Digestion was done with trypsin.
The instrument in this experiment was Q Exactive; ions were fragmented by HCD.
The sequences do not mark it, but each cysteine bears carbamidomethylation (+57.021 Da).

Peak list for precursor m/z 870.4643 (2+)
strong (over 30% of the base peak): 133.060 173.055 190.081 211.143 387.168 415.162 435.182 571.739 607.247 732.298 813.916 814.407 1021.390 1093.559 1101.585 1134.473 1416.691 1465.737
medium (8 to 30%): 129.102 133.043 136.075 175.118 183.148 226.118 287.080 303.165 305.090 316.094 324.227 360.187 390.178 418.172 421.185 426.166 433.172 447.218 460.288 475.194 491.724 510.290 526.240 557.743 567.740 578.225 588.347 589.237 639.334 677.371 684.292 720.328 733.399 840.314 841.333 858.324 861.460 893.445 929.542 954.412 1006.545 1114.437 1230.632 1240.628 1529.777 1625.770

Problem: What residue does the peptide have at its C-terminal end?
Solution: R (arginine).

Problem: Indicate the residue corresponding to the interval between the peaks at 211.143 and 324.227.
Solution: The distance between the peaks is 113.084, which fits the residue mass of leucine or isoleucine (L/I), 113.084.

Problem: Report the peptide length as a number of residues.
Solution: Its length is 16 residues.

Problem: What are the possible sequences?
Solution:
1) LPLGEEGDDLIQSVVR	high

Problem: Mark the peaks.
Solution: y1 (175.12), a2 (183.15), b2 (211.14), b3 (324.23), y4 (460.29), b5 (510.29), y5 (588.35), b6 (639.33), y15^2+ (813.92), precursor-H2O^2+ (861.46), y8 (929.54), y10 (1101.59), y11 (1230.63), y13 (1416.69), y14 (1529.78)

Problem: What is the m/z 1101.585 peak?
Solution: For m/z 1101.585, the assignment is y10: the last 10 residues (GDDLIQSVVR), charge 1+.

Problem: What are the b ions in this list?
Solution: b2, b3, b5 and b6.